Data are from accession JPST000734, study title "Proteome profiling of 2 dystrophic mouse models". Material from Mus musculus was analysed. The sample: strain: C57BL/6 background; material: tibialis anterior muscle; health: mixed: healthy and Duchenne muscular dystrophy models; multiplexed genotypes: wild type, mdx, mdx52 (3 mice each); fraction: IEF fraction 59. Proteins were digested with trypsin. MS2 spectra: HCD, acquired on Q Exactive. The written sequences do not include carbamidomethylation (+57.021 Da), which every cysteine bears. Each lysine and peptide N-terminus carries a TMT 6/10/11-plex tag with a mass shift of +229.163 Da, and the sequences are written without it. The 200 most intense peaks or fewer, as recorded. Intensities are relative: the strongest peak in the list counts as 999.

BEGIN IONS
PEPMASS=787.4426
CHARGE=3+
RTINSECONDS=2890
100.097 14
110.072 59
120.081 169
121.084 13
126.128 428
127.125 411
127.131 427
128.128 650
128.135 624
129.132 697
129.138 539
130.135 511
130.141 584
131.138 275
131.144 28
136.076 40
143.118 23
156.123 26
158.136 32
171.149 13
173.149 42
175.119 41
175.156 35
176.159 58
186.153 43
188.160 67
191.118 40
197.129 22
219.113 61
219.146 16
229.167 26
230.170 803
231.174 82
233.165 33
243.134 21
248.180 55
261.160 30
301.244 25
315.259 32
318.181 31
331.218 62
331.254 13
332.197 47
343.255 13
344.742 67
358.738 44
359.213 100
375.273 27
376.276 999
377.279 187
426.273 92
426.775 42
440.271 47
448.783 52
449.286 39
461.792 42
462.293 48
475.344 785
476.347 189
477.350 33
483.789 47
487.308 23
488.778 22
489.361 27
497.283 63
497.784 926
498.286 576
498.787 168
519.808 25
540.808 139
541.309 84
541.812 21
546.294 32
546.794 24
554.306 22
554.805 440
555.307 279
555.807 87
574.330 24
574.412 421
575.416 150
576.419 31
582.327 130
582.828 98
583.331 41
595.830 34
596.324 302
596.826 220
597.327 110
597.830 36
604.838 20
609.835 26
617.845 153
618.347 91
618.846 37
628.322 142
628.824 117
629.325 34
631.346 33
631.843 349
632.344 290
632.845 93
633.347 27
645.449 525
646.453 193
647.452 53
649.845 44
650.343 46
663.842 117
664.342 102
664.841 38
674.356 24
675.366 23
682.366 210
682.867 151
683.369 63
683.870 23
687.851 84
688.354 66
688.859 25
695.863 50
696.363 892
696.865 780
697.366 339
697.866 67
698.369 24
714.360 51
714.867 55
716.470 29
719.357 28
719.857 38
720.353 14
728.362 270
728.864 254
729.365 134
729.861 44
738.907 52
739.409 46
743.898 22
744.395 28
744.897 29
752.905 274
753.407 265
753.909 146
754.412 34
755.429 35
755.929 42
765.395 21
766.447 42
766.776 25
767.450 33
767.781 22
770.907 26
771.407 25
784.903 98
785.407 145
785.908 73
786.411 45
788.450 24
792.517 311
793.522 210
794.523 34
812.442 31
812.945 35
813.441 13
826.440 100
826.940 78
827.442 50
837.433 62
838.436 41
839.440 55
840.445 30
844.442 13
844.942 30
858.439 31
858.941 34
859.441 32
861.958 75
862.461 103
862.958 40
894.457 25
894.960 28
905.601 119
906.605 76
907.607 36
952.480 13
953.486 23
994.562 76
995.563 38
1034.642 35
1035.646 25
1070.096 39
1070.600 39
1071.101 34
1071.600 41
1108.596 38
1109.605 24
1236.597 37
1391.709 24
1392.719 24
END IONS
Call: EKYDNM[Oxidation]AELFAVVK - 99%
Elemental formula: C99[13C]12H177N20[15N]3O30S | Calculated monoisotopic mass: 2359.3066 Da | Precursor error: -0.3 ppm | Intensity explained: 64% | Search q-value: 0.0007 | Protein match: Vacuolar protein sorting-associated protein 28 homolog (Vps28, Q9D1C8) | Residues: 34-47 | Taxon: Mus musculus
What each peak is:
m/z 376.276: y1
m/z 497.784: b4(2+)
m/z 230.170: tag ion
m/z 475.344: y2
m/z 129.132: tag reporter
m/z 128.128: tag reporter
m/z 128.135: tag reporter
m/z 130.141: tag reporter
m/z 498.286: b4(2+)+i
m/z 129.138: tag reporter
m/z 645.449: y4
m/z 130.135: tag reporter
m/z 554.805: b5(2+)
m/z 126.128: tag reporter
m/z 127.131: tag reporter
m/z 574.412: y3
m/z 127.125: tag reporter
m/z 792.517: y5
m/z 555.307: b5(2+)+i
m/z 131.138: tag reporter
m/z 728.362: b8(2+)
m/z 728.864: b8(2+)+i
m/z 793.522: y5+i
m/z 646.453: y4+i
m/z 476.347: y2+i
m/z 377.279: y1+i
m/z 120.081: imm(F)
m/z 498.787: b4(2+)+2i
m/z 575.416: y3+i
m/z 785.407: b9(2+)+i
m/z 628.322: b6(2+)
m/z 729.365: b8(2+)+2i
m/z 905.601: y6
m/z 628.824: b6(2+)+i
m/z 663.842: b7(2+)
m/z 664.342: b7(2+)+i
m/z 359.213: b1
m/z 784.903: b9(2+)
m/z 555.807: b5(2+)+2i
m/z 231.174: tag ion+i
m/z 906.605: y6+i
m/z 994.562: b4
m/z 785.908: b9(2+)+2i
m/z 331.218: a1
m/z 219.113: internal-FA
m/z 647.452: y4+2i
m/z 332.197: internal-LFA
m/z 440.271: b3(2+)
m/z 786.411: b9(2+)+3i
m/z 729.861: b8(2+)+3i
m/z 358.738: b2(2+)
m/z 191.118: internal-FA-CO
m/z 136.076: imm(Y)
m/z 719.857: b8-H2O(2+)+i
m/z 664.841: b7(2+)+2i
m/z 995.563: b4+i
m/z 1108.596: b5
m/z 907.607: y6+2i
m/z 1034.642: y7
m/z 794.523: y5+2i
m/z 629.325: b6(2+)+2i
m/z 858.941: b10(2+)+i
m/z 233.165: internal-LF-CO
m/z 477.350: y2+2i
m/z 859.441: b10(2+)+2i
m/z 546.294: b5-NH3(2+)
m/z 576.419: y3+2i
m/z 318.181: internal-FAV
m/z 858.439: b10(2+)
m/z 261.160: internal-LF
m/z 716.470: b2
m/z 719.357: b8-H2O(2+)
m/z 131.144: tag reporter
m/z 1035.646: y7+i
m/z 1109.605: b5+i
m/z 546.794: b5-NH3(2+)+i
m/z 488.778: b4-H2O(2+)
m/z 243.134: internal-EL
m/z 720.353: b8-H2O(2+)+2i
m/z 121.084: imm(F)+i